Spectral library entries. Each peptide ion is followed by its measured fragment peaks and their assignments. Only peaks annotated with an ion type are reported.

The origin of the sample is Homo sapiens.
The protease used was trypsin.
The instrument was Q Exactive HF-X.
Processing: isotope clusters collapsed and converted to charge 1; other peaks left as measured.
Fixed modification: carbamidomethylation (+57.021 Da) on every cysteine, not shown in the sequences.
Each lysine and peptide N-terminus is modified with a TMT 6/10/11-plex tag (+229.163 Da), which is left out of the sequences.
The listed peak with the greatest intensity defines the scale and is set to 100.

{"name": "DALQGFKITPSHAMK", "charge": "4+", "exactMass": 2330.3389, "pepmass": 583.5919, "mz": [101.07, 110.07, 120.08, 171.11, 181.11, 197.10, 199.11, 209.10, 215.14, 225.10, 230.17, 322.15, 345.20, 376.28, 388.24, 416.24, 501.32, 507.32, 529.32, 562.36, 578.35, 629.38, 657.38, 675.44, 714.40, 715.41, 802.45, 833.47, 861.47, 899.50, 1190.73, 1201.70, 1218.73, 1331.81, 1432.86, 1617.95], "h": [10, 100, 24, 3, 5, 3, 2, 8, 3, 3, 88, 2, 14, 45, 5, 27, 4, 51, 30, 10, 58, 2, 11, 3, 6, 24, 7, 3, 5, 9, 15, 5, 65, 28, 30, 19], "annotation": ["immonium Q", "immonium H", "immonium F", "int(TP-CO)", "int(HA-CO)", "int(SH-CO)", "int(TP)", "int(HA)", "int(IT)", "int(SH)", "cleaved tag", "int(PSH)", "b1", "y1", "a2", "b2", "a3", "y2", "b3", "int(GFK)", "y3", "a4", "b4", "int(GFKI)", "b5", "y4", "y5", "a6", "b6", "y6", "a7", "b7-NH3", "b7", "b8", "b9", "y10"]}
Match probability: 0.99

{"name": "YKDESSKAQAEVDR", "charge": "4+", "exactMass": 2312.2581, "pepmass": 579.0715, "mz": [101.07, 102.06, 112.09, 136.08, 158.09, 175.12, 230.17, 273.12, 290.15, 365.24, 389.22, 393.23, 518.26, 589.29, 717.35, 722.50, 788.39, 865.52, 1319.71, 1448.76, 1596.92, 1696.99, 1724.99, 1796.02, 1897.07, 1925.06], "h": [5, 7, 10, 8, 11, 100, 87, 8, 4, 5, 13, 5, 3, 5, 5, 3, 8, 43, 6, 21, 11, 9, 26, 18, 10, 35], "annotation": ["immonium Q", "immonium E", "immonium R-NH3", "immonium Y", "y1-NH3", "y1", "cleaved tag", "y2-NH3", "y2", "a1", "y3", "b1", "y4", "y5", "y6", "a2", "y7", "b3", "y10", "y11", "b8", "a9", "b9", "b10", "a11", "b11"]}
Match probability: 0.99

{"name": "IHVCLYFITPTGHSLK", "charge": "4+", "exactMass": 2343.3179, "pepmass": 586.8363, "mz": [110.07, 120.08, 133.04, 136.08, 167.09, 195.09, 215.14, 230.17, 240.66, 283.14, 311.14, 315.26, 343.26, 376.28, 452.32, 480.31, 489.36, 551.39, 576.39, 579.38, 695.44, 711.42, 713.45, 739.41, 770.47, 824.50, 852.50, 871.53, 950.56, 968.57, 987.57, 1015.56, 1069.62], "h": [78, 51, 19, 62, 5, 5, 4, 100, 11, 11, 8, 16, 36, 49, 5, 54, 27, 6, 34, 27, 5, 25, 13, 46, 11, 5, 27, 4, 6, 38, 7, 8, 9], "annotation": ["immonium H", "immonium F", "immonium C(cam)", "immonium Y", "int(GH-CO)", "int(GH)", "int(IT)", "cleaved tag", "b2^2+", "int(YF-CO)", "int(YF)", "a1", "b1", "y1", "a2", "b2", "y2", "a3", "y3", "b3", "y4-H2O", "a4", "y4", "b4", "y5", "a5", "b5", "y6", "y7-H2O", "y7", "a6", "b6", "y8"]}
Match probability: 0.99

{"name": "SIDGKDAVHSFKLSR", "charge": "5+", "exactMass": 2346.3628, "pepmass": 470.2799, "mz": [110.07, 112.09, 120.08, 158.09, 175.12, 225.10, 230.17, 237.14, 262.15, 289.21, 317.20, 357.23, 375.24, 402.29, 415.29, 430.29, 466.88, 530.31, 545.31, 592.37, 601.35, 645.34, 705.45, 732.49, 879.56, 931.60, 941.58, 948.59, 959.59, 966.60, 1056.61, 1074.62, 1085.64, 1103.66, 1117.66, 1145.66, 1202.72, 1216.73, 1244.73, 1273.76, 1388.79, 1803.07, 1918.10], "h": [55, 2, 3, 3, 13, 3, 34, 1, 2, 1, 6, 1, 3, 2, 1, 8, 1, 9, 15, 4, 2, 2, 1, 3, 16, 3, 3, 3, 9, 63, 2, 100, 19, 49, 7, 46, 4, 18, 19, 2, 2, 2, 4], "annotation": ["immonium H", "immonium R-NH3", "immonium F", "y1-NH3", "y1", "int(HS)", "cleaved tag", "int(VH)", "y2", "a1", "b1", "y3-H2O", "y3", "a2", "int(GK)", "b2", "prec-NH3^5+", "int(DGK)", "b3", "int(SFK)", "int(GKDA)", "int(DGKD)", "int(SFKL)", "y4", "y5", "a5", "b5-H2O", "y6-H2O", "b5", "y6", "b6-H2O", "b6", "y7-H2O", "y7", "a7", "b7", "y8", "a8", "b8", "y9", "y10", "y12", "y13"]}
Match probability: 0.99